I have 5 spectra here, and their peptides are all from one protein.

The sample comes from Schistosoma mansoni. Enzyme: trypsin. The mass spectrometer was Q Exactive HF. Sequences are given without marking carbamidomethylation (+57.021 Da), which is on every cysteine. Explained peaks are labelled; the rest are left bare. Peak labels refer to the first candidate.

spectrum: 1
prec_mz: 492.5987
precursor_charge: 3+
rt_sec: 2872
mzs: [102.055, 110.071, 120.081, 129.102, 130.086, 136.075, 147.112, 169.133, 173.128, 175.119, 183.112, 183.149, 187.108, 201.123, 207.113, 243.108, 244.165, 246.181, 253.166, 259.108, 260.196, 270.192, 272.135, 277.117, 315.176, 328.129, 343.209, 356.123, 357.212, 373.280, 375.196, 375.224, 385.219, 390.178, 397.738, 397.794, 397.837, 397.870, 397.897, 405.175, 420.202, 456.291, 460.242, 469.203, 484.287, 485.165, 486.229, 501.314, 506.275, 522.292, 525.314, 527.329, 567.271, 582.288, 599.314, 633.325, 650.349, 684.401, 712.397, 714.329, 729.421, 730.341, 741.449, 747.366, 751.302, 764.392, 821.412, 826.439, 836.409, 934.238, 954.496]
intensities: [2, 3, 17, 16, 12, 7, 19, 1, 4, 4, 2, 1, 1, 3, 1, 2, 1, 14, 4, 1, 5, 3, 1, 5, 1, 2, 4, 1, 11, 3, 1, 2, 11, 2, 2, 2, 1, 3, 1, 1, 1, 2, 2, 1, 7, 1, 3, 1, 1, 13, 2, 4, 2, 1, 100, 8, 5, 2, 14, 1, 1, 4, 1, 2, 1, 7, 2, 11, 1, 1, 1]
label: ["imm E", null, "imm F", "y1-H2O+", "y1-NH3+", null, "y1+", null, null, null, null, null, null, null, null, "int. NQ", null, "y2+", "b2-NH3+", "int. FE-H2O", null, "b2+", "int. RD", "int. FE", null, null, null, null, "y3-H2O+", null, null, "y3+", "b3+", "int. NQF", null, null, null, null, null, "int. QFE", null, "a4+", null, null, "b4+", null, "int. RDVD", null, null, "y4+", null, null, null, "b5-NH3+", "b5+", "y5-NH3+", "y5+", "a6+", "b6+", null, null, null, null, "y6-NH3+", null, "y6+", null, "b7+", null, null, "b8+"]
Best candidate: IRDVDLNQFEVK - near certain, 99%

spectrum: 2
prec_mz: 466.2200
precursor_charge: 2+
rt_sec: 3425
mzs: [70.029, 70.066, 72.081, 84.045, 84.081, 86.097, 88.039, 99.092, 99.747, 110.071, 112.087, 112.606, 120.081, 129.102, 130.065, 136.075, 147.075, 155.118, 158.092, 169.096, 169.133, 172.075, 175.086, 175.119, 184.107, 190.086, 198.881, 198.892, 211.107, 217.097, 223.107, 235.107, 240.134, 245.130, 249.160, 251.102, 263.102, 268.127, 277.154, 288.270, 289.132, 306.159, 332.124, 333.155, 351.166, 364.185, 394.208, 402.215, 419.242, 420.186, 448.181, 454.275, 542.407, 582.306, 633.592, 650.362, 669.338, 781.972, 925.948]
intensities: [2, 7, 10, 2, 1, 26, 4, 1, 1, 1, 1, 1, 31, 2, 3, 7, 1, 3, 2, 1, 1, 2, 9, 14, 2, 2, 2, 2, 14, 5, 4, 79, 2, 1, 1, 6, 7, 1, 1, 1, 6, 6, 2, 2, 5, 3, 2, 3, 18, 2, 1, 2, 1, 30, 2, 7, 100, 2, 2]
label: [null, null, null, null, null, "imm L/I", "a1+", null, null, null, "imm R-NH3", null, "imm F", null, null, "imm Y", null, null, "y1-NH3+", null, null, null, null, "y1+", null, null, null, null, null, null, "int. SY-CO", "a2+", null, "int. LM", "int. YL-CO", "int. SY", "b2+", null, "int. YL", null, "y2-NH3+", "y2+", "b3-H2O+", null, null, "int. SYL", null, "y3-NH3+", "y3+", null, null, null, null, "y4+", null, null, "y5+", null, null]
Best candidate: DFSYLMR - near certain, 99%

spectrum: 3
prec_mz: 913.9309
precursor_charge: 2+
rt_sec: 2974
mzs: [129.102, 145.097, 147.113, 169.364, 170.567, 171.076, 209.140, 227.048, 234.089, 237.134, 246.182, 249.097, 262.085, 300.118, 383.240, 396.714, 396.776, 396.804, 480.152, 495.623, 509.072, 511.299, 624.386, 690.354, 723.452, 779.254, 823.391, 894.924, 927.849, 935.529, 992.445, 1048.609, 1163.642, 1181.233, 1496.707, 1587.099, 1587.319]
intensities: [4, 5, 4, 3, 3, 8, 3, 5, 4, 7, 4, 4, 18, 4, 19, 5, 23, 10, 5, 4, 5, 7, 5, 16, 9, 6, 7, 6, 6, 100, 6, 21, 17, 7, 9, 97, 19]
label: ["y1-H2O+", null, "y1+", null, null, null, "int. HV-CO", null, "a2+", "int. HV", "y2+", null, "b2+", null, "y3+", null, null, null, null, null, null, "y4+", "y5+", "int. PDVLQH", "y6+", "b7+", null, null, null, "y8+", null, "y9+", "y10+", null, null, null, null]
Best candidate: TCESGEDLPDVLQHVK - near certain, 99%

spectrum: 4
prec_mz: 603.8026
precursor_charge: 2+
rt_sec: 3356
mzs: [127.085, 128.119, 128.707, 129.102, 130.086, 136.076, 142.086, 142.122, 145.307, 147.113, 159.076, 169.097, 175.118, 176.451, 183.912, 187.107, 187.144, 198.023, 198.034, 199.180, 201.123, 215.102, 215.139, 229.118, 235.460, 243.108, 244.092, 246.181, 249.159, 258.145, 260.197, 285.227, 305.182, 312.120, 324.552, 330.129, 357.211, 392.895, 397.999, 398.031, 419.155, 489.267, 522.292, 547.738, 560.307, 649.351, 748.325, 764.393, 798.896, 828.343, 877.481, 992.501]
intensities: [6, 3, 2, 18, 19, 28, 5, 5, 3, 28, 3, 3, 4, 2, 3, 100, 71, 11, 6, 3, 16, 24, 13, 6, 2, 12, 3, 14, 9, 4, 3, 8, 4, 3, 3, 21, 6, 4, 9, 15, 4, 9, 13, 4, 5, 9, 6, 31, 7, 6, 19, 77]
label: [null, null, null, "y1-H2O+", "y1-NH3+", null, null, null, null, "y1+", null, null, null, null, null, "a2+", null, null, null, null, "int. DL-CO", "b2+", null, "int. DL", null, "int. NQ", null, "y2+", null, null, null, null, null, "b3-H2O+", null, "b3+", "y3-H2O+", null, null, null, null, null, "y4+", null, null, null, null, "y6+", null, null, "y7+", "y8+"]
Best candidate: DVDLNQFEVK - near certain, 99%

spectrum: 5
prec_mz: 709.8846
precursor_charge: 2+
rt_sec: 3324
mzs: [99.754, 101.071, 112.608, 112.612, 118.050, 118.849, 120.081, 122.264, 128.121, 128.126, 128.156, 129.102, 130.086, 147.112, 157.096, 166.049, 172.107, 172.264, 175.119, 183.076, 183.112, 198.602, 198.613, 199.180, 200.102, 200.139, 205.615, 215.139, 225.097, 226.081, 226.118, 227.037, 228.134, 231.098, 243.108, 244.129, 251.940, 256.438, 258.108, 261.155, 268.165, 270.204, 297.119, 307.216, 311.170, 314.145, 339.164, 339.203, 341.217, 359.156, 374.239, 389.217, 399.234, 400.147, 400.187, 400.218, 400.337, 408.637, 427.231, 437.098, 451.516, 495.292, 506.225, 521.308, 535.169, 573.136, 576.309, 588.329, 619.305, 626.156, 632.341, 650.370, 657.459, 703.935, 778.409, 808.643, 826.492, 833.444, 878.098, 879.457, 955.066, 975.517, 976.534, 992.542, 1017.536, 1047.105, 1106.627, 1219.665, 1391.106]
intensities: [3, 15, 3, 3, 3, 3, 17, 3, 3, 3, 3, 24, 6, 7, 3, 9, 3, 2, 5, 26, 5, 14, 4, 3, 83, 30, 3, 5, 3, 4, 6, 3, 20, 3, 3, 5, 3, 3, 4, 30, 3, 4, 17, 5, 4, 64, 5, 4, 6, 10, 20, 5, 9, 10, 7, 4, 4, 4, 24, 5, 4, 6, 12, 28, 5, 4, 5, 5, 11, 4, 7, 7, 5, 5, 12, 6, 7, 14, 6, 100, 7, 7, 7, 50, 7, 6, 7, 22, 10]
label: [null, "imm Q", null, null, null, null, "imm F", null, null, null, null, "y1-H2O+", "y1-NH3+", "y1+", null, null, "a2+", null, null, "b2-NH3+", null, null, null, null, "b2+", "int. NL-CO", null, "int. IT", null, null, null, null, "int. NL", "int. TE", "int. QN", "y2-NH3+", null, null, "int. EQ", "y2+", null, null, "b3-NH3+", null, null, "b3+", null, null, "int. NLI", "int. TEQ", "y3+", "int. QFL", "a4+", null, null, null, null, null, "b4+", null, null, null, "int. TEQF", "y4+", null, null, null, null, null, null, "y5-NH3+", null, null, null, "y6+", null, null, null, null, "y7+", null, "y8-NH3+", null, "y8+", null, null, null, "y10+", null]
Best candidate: AQNLITEQFLNK - near certain, 99%

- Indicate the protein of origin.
  Prolyl endopeptidase (W8GKU3).

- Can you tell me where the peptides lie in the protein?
  AQNLITEQFLNK (47-58), TCESGEDLPDVLQHVK (159-174), IRDVDLNQFEVK (429-440), DVDLNQFEVK (431-440), DFSYLMR (609-615).

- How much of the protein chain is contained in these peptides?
  Coverage = 47/712 residues = 7%.